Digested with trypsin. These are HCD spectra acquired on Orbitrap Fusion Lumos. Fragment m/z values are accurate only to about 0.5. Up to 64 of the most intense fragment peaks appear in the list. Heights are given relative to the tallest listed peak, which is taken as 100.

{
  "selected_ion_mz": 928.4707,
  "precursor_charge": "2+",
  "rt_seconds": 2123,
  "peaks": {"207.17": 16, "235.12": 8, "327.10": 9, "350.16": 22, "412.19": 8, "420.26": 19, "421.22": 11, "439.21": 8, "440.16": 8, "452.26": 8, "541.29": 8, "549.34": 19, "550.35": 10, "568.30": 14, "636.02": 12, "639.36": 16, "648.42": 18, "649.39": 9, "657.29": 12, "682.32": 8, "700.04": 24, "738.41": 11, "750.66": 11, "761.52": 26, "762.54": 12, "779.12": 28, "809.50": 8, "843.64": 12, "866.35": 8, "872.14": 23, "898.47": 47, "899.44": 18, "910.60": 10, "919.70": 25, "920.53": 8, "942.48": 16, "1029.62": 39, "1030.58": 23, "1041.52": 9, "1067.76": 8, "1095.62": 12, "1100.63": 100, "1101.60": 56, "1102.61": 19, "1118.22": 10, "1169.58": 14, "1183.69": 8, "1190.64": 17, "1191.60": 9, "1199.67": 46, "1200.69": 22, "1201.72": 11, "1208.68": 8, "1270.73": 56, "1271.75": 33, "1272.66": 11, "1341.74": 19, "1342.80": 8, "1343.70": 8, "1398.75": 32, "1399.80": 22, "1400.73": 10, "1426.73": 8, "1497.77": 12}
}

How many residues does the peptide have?
Peptide length = 19 residues.

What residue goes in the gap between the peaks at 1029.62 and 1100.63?
The gap is 71.01, which matches alanine (A), residue mass 71.04.

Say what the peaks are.
420.26 (y4) | 549.34 (y5) | 648.42 (y6) | 761.52 (y7) | 898.47 (y8) | 1029.62 (y9) | 1100.63 (y10) | 1199.67 (y11) | 1270.73 (y12) | 636.02 (y12(2+)) | 1341.74 (y13) | 1398.75 (y14) | 700.04 (y14(2+)) | 750.66 (y15(2+)) | 779.12 (y16(2+)) | 843.64 (y17(2+)) | 872.14 (y18(2+)) | 657.29 (b8) | 1095.62 (b12) | 1208.68 (b13) | 440.16 (b5-18) | 568.30 (b7-18) | 639.36 (b8-18) | 738.41 (b9-18) | 809.50 (b10-18) | 1190.64 (b13-18) | 919.70 (precursor-18(2+)) | 649.39 (y6+i) | 762.54 (y7+i) | 899.44 (y8+i) | 1030.58 (y9+i) | 1101.60 (y10+i) | 1191.60 (b13-18+i) | 1200.69 (y11+i) | 1271.75 (y12+i) | 1342.80 (y13+i) | 1399.80 (y14+i)

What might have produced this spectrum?
LGEGTGAAVAMHLVESSAR
How sure: 99%
Not ruled out: none

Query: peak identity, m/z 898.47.
You are looking at y8 at m/z 898.47, which corresponds to the last 8 residues (HLVESSAR), charge 1+.

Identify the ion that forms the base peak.
At m/z 1100.63: y10, corresponding to the last 10 residues (AMHLVESSAR), charge 1+.

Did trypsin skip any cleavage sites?
The peptide contains none.